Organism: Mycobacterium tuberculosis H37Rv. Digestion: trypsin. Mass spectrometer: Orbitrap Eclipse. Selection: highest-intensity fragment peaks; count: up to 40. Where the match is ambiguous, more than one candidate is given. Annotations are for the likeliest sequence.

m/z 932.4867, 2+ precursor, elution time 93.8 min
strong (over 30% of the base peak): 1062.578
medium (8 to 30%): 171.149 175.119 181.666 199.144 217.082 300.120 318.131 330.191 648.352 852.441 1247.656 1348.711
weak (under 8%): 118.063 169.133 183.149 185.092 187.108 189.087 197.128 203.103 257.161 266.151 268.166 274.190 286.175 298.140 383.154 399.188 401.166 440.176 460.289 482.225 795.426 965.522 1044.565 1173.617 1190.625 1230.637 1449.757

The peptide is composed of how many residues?
The peptide has 18 residues.

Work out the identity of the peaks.
175.119 y1
274.190 y2
460.289 y4
648.352 y6
795.426 y7
852.441 y8
965.522 y9
1062.578 y10
1190.625 y11
1247.656 y12
1348.711 y13
1449.757 y14
199.144 b2
286.175 b3
257.161 y2-NH3
1044.565 y10-H2O
1173.617 y11-NH3
1230.637 y12-NH3
268.166 b3-H2O
171.149 a2
185.092 int TT-H2O
187.108 int VS
189.087 int SE-CO
203.103 int TT
217.082 int SE
300.120 int SET-H2O
318.131 int SET

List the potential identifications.
- VVSETTGQPIGFGMSVVR - 0.99